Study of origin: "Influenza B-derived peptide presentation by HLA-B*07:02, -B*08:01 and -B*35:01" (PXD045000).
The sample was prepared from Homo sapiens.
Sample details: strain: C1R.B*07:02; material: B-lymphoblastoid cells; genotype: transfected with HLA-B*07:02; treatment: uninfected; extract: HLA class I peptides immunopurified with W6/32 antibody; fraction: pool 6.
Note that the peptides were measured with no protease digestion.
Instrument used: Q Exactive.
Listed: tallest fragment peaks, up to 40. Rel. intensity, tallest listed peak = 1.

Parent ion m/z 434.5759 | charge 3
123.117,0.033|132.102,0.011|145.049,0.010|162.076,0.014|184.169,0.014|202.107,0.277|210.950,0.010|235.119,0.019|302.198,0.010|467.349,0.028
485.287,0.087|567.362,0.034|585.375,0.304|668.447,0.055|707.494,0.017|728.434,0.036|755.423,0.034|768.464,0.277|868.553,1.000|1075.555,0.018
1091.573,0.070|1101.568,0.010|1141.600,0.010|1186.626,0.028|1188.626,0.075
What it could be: {"IPHNNFYRKL": 0.90}
Mods: none
Molecular formula: C61H92N18O14
Theoretical neutral mass: 1300.7040 Da
Mass error: +1.4 ppm
Share of listed intensity explained: 6%
Backbone bonds with an ion: 3 of 9
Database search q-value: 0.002
Observed mass: 1300.706 Da
Fragment annotation:
- 132.102: y1
- 1091.573: y8
- 1188.626: y9